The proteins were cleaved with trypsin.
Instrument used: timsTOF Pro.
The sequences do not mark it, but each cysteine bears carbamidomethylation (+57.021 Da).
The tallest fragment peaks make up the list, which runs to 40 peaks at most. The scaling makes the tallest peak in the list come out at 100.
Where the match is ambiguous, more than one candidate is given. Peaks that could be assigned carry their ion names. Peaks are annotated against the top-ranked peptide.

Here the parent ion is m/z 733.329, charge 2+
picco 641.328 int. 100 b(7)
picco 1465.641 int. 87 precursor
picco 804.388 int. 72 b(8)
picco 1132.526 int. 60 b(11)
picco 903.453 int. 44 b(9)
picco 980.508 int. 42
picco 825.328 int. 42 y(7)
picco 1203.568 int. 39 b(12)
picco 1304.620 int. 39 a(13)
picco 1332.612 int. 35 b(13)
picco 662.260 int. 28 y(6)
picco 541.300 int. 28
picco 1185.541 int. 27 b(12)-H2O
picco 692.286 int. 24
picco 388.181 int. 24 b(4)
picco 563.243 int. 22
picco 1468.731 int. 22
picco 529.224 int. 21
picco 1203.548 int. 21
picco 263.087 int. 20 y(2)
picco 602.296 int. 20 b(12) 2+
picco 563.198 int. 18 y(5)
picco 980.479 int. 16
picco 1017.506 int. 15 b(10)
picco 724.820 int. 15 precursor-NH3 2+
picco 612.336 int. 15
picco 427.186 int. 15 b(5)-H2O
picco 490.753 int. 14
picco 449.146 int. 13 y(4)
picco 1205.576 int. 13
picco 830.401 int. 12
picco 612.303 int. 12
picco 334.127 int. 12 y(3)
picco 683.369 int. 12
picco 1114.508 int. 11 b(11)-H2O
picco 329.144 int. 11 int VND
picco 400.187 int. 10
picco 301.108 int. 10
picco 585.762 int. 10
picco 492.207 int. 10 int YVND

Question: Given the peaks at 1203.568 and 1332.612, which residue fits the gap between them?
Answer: A residue mass of 129.043, that of glutamate (E), matches the observed gap of 129.044.

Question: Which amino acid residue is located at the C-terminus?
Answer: Residue: aspartate (D).

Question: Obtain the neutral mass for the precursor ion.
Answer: M = (m/z − 1.00728) × 2 = 1464.643 Da.

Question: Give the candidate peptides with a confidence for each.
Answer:
- GKDSGPVYVNDAED [99%]

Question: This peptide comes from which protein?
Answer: Large ribosomal subunit protein bL17 (rplQ, B8H4G0), residues 124 to 137.

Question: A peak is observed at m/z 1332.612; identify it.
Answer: m/z 1332.612, ion b(13), the first 13 residues (GKDSGPVYVNDAE), charge 1+.

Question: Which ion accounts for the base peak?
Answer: m/z 641.328 = b(7); the first 7 residues (GKDSGPV), charge 1+.

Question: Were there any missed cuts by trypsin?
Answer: The missed-cleavage count is 1, with no cut after K2.